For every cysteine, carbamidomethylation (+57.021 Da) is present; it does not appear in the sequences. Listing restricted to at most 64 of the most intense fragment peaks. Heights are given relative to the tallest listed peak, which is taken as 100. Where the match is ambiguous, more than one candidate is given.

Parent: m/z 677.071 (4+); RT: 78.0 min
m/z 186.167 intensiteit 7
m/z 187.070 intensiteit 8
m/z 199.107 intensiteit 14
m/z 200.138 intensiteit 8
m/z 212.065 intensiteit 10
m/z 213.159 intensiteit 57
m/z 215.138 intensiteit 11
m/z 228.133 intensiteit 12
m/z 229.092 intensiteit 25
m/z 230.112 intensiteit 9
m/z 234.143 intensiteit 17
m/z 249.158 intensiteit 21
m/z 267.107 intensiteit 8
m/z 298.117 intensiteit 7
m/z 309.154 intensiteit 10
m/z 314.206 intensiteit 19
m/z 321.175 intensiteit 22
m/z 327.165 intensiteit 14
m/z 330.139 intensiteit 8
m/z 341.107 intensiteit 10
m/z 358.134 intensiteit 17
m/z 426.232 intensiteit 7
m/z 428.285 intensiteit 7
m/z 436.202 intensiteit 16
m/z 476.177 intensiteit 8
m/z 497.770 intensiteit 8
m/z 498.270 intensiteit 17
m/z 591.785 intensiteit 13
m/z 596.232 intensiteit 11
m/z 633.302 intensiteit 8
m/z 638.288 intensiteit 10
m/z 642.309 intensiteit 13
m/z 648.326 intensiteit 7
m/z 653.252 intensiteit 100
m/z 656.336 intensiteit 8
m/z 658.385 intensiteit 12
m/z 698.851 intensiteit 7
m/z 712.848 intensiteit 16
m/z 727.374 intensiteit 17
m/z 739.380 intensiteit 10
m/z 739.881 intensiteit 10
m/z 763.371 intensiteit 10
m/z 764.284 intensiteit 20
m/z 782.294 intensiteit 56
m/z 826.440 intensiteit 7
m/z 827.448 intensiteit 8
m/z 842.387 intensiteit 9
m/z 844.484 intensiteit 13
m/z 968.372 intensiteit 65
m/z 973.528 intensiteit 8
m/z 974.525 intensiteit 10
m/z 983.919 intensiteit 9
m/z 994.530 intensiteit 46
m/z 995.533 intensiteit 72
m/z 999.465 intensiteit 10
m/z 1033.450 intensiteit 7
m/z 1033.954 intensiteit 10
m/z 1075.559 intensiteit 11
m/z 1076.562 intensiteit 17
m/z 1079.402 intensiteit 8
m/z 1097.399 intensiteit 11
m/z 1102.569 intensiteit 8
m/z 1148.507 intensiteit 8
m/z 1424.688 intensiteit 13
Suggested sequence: VLTPTQVQNRPTCIEWEGCDSSK
Est. probability: 0.99
Share of listed intensity explained: 51%
Bonds covered: 11 of 22
Fragment annotation:
* 653.252 = y(6)
* 968.372 = y(8)
* 213.159 = b(2)
* 782.294 = y(7)
* 321.175 = y(3)
* 764.284 = y(7)-18
* 314.206 = b(3)
* 234.143 = y(2)
* 436.202 = y(4)
* 327.165 = internal PTQ
* 199.107 = internal TP
* 228.133 = internal QV
* 215.138 = internal LT
* 596.232 = y(5)
* 1033.954 = y(17)^2 isotope
* 739.881 = b(13)-18^2 isotope
* 739.380 = b(13)-18^2
* 309.154 = internal PTQ-18
* 983.919 = y(16)^2
* 230.112 = internal TQ
* 1079.402 = y(9)-18
* 187.070 = internal EG
* 476.177 = y(8)-17^2
* 200.138 = internal QV-28
* 1033.450 = y(17)^2
* 426.232 = internal PTQV

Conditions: The sample comes from Sparus aurata. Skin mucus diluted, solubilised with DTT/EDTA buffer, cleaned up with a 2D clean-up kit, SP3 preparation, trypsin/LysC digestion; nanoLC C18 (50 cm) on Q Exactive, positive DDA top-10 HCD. Protein cleavage by trypsin. The instrument in this experiment was Q Exactive.